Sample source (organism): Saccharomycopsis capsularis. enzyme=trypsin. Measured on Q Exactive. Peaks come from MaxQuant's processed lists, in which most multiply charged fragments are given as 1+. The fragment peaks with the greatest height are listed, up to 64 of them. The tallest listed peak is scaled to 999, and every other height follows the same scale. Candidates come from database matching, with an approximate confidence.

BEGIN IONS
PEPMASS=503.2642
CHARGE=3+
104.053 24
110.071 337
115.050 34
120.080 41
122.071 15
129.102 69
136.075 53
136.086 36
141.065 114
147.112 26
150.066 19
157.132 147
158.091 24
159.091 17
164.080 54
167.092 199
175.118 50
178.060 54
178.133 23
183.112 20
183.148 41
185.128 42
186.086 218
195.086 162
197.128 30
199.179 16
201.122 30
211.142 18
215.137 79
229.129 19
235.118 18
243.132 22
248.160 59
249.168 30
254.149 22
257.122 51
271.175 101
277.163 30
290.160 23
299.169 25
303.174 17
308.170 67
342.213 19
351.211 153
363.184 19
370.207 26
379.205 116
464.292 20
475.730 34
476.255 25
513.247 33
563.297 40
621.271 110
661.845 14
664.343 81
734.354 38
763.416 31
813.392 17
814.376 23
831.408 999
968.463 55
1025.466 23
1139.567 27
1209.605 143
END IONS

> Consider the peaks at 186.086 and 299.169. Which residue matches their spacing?
The match is leucine or isoleucine (L/I): gap 113.083, residue mass 113.084.

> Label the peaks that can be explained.
* 175.118 = y(1)
* 303.174 = y(3)
* 621.271 = y(6)
* 734.354 = y(7)
* 831.408 = y(8)
* 968.463 = y(9)
* 513.247 = y(10)++
* 1209.605 = y(12)
* 661.845 = y(13)++
* 115.050 = b(2)
* 186.086 = b(3)
* 299.169 = b(4)
* 370.207 = b(5)
* 229.129 = y(2)-NH3
* 813.392 = y(8)-H2O
* 814.376 = y(8)-NH3
* 475.730 = y(9)-H2O++
* 158.091 = a(3)
* 271.175 = a(4)
* 342.213 = a(5)
* 157.132 = int(AI-CO)
* 167.092 = int(GH-CO)
* 183.148 = int(PL-CO)
* 185.128 = int(AI)
* 195.086 = int(GH)
* 211.142 = int(PL)
* 235.118 = int(HP)
* 308.170 = int(LGH)
* 379.205 = int(ALGH)
* 110.071 = Imm-H

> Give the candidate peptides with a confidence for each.
GGAIALGHPLGC[Carbamidomethyl]TGAR
Estimated probability: 0.99
Other candidates: none in contention

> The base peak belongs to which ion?
m/z 831.408 represents y(8), namely the last 8 residues (PLGCTGAR), charge 1+.